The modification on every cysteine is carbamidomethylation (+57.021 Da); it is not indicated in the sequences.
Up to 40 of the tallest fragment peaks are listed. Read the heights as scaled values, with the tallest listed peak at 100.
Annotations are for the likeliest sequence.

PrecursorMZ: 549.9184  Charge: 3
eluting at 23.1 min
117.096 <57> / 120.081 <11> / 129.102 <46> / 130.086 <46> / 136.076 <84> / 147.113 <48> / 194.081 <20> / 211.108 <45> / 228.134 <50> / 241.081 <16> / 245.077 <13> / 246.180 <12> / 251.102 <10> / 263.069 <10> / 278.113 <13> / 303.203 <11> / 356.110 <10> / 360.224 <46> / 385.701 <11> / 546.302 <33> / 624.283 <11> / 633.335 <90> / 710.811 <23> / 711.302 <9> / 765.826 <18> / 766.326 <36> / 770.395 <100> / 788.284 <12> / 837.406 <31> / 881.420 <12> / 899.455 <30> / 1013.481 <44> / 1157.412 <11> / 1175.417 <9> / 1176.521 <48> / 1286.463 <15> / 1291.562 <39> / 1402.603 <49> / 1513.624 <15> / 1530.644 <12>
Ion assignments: y1 +K (147.113), y2 +V (246.180), y3 +G (303.203), y4 +G (360.224), y5 +W (546.302), y6 +S (633.335), y7 +H (770.395), y7^2 (385.701), y9 +NE (1013.481), y11 +DY (1291.562), y12^2 +E (710.811), b2 +VQ (228.134), y1-H2O (129.102), y1-NH3 (130.086), y8-H2O (881.420), y12-H2O (1402.603), y13-H2O^2 (765.826), y13-NH3^2 (766.326), b2-NH3 (211.108), int. ED (245.077), int. YN (278.113), imm(Y) (136.076)
Suggested sequence: VQEDYNEHSWGGVK
ID confidence: 0.99
Share of listed intensity explained: 72%; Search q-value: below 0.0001; Protein match: homogentisate 1,2-dioxygenase (SMACR_00712, A0A8S8ZWT7); Residues: 438-451; Taxon: Sordaria macrospora

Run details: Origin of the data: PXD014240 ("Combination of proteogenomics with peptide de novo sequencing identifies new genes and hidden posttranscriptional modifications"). This sample is of Sordaria macrospora origin. Conditions of this sample: strain: R19027 (wild type); genotype: wild type; genome: PRJNA391581; material: mycelium; time: 7 days; medium: BMM liquid medium; method: trypsin digestion, pH 8. The proteins were cleaved with trypsin.